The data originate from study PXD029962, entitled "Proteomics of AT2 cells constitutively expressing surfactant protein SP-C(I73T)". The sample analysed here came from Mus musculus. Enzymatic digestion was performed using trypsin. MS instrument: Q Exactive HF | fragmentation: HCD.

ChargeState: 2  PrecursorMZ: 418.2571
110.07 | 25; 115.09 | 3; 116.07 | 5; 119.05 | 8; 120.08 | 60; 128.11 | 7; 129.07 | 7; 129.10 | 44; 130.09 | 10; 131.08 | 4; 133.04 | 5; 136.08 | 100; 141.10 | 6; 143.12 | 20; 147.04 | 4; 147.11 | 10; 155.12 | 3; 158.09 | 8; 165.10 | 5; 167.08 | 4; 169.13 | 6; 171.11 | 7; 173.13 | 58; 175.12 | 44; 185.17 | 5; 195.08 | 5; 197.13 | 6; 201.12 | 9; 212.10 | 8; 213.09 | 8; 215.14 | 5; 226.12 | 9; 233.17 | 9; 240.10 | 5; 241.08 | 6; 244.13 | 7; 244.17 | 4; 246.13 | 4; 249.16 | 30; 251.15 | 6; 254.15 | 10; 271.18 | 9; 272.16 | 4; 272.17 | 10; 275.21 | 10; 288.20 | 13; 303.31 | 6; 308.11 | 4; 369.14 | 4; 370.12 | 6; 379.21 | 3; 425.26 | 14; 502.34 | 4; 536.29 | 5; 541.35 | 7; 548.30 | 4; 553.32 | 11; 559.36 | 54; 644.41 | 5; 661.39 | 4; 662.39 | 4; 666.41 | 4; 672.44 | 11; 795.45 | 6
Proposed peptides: {"YLGTLLR": 0.85, "YIGTIIR": 0.10}
Modified residues: none
Elemental formula: C39H66N10O10
Error: +4.0 ppm
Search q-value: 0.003
Observed mass: 834.500 Da
Marked peaks for the leading candidate:
136.08 immonium Y
158.09 y1-17
175.12 y1
249.16 a2
254.15 int(LGT-18)
271.18 y2-17
272.16 int(LGT)
288.20 y2
502.34 y4
541.35 y5-18
548.30 b5
559.36 y5
661.39 b6
672.44 y6